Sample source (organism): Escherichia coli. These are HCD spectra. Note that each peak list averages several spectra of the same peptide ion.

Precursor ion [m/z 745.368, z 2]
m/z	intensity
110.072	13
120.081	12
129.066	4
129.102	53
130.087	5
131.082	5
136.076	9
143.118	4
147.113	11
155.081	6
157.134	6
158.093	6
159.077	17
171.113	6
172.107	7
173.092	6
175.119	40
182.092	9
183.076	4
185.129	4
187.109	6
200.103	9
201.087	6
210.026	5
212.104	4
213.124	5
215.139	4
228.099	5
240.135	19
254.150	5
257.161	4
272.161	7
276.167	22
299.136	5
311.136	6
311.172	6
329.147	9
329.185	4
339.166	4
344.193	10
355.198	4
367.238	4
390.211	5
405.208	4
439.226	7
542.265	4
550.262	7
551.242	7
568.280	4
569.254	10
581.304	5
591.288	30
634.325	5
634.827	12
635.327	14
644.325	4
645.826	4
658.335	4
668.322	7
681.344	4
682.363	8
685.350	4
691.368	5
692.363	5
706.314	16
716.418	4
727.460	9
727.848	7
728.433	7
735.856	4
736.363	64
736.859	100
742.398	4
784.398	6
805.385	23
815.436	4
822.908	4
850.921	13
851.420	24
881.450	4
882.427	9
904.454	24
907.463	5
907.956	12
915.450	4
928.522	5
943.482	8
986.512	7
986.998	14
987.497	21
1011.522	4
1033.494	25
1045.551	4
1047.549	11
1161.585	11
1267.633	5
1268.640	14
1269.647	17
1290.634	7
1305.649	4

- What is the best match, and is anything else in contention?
  QAEKEVVDWETR
P(correct): 99%

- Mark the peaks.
  158.09 [y1-NH3], 172.11 [a2], 173.09 [int(AE-CO)], 175.12 [y1], 182.09 [b2-H2O], 183.08 [b2-NH3], 200.10 [b2], 201.09 [int(AE)], 276.17 [y2], 311.14 [b3-H2O], 311.17 [int(AEK-H2O)], 329.15 [b3], 329.19 [int(AEK)], 405.21 [y3], 439.23 [b4-H2O], 568.28 [b5-H2O], 569.25 [b5-NH3], 581.30 [y9++], 591.29 [y4], 645.83 [y10++], 668.32 [b6-NH3], 681.34 [y11++], 685.35 [b6], 706.31 [y5], 736.36 [prec-H2O++], 736.86 [prec-NH3++], 805.39 [y6], 881.45 [b8-H2O], 882.43 [b8-NH3], 904.45 [y7], 1033.49 [y8], 1161.59 [y9], 1290.63 [y10]